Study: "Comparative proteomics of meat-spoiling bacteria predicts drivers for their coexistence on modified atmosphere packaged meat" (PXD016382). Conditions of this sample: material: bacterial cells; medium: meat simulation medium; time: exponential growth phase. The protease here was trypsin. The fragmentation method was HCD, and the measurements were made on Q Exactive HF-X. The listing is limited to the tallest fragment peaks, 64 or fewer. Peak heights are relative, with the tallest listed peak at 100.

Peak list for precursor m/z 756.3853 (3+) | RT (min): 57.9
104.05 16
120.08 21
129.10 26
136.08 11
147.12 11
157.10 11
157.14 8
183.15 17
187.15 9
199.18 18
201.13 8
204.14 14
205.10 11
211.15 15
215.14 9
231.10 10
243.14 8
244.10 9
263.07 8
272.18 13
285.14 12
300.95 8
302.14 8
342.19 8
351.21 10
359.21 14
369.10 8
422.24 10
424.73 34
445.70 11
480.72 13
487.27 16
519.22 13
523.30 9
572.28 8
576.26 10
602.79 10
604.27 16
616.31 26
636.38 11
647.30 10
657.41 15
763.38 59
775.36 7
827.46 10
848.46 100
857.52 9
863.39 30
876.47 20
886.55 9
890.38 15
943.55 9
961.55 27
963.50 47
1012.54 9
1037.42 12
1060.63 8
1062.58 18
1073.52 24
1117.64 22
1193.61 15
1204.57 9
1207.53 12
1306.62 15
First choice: FHYGAAQDM[Oxidation]LGVIPDLTAFGK, very strong
Calculated mass: 2266.1092 Da
Error: +10.9 ppm
Cleavages seen: 16 of 20
Species: Carnobacterium maltaromaticum
Residues the ladder does not order: F1-H2, Y3-A5, P14-D15
Peak labels:
147.12 y1
204.14 y2
351.21 y3
422.24 y4
523.30 y5
636.38 y6
848.46 y8
424.73 y8^2
961.55 y9
1117.64 y11
285.14 b2
576.26 b5
647.30 b6
775.36 b7
890.38 b8
445.70 b8^2
1037.42 b9
519.22 b9^2
1207.53 b11
604.27 b11^2
1306.62 b12
129.10 y1-18
943.55 y9-18
157.10 internal GV
183.15 internal IP-28
187.15 internal LT-28
211.15 internal IP
215.14 internal LT
244.10 internal QD
263.07 internal DM[Oxidation]
104.05 imm(M)
120.08 imm(F)
136.08 imm(Y)